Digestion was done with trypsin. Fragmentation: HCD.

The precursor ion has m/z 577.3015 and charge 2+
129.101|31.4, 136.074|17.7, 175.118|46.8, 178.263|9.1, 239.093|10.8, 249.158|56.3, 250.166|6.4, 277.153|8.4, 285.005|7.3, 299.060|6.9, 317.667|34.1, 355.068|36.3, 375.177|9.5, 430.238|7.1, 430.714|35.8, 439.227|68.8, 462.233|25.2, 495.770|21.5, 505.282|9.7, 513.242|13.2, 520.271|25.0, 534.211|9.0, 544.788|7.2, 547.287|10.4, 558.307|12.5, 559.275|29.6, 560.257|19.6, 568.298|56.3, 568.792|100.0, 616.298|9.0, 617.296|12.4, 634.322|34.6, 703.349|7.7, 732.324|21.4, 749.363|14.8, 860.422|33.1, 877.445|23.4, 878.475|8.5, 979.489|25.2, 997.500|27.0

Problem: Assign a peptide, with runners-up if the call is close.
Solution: YIKDESSRR - 0.99

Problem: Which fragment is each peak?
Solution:
- 568.792: prec-NH3++
- 439.227: y7++
- 249.158: a2+
- 568.298: prec-H2O++
- 175.118: y1+
- 430.714: y7-NH3++
- 634.322: y5+
- 317.667: y5++
- 860.422: y7-NH3+
- 979.489: b8+
- 520.271: b4+
- 877.445: y7+
- 495.770: y8++
- 732.324: y6-NH3+
- 136.074: immonium Y
- 749.363: y6+
- 617.296: y5-NH3+
- 505.282: y4+
- 375.177: y6++
- 277.153: b2+